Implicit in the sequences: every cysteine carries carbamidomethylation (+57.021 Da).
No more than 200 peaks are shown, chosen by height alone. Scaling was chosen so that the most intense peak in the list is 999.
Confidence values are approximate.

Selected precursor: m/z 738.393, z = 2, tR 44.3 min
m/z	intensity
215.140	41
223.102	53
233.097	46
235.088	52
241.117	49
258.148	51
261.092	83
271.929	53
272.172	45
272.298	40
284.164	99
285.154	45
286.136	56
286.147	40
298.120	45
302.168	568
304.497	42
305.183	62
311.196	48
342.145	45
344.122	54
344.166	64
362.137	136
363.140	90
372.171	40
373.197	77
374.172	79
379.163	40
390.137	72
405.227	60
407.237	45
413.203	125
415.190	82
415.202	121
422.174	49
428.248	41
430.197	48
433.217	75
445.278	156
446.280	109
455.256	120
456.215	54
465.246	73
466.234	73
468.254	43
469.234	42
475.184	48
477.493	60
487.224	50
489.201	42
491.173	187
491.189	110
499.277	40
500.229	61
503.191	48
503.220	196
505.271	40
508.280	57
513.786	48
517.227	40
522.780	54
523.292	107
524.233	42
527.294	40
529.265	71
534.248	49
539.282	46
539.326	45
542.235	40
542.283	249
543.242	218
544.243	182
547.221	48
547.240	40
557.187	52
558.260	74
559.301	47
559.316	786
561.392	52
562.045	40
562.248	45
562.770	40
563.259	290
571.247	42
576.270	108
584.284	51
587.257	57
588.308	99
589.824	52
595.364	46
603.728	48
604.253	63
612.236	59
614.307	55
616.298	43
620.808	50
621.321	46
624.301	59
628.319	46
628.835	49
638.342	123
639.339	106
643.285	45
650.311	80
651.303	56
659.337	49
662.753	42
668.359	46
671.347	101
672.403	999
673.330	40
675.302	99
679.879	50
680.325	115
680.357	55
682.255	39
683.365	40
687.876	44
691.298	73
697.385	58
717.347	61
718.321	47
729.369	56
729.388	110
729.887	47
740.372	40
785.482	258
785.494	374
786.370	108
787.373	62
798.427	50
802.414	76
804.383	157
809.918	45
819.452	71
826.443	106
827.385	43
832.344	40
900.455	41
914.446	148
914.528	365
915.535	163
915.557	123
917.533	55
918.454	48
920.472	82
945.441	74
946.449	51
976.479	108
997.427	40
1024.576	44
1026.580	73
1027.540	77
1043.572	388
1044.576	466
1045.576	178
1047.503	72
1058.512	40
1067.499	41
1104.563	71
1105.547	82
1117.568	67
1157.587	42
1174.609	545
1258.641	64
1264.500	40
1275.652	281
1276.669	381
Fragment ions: 445.278 y4, 559.316 y5 +N, 672.403 y6 +I, 785.494 y7 +L, 914.528 y8 +E, 1043.572 y9 +Q(+0.98), 1174.609 y10 +M, 1275.652 y11 +T, 638.342 y11++, 687.876 y12++ +V, 302.168 b3 +TVT, 433.217 b4 +M, 562.248 b5 +Q(+0.98), 691.298 b6 +E, 804.383 b7 +L, 1258.641 b11, 428.248 y4-NH3, 542.283 y5-NH3, 513.786 y9-NH3++, 1157.587 y10-NH3, 284.164 b3-H2O, 415.202 b4-H2O, 786.370 b7-H2O, 900.455 b8-NH3, 729.388 prec-H2O++, 233.097 int(TM), 261.092 int(MQ(+0.98)), 362.137 int(TMQ(+0.98)), 503.220 int(MQ(+0.98)EL), 729.887 prec-H2O++ isotope, 787.373 b7-H2O isotope, 915.535 y8 isotope, 1044.576 y9 isotope, 1045.576 y9 2nd isotope
First choice: TVTMQ(+0.98)ELINNIAK - secure
PTMs: deamidation on Q5
Calculated monoisotopic mass: 1474.7701 Da
Explained intensity: 44%
Organism: Caulobacter vibrioides
Neutral mass: 1474.771 Da

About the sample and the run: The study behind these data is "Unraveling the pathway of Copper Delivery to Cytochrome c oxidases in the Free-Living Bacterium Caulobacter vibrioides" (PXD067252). The analysed material came from Caulobacter vibrioides NA1000. Recorded for this sample: strain: NA1000; material: whole cells. The protein sample was treated with trypsin for digestion. MS/MS acquired on timsTOF Pro.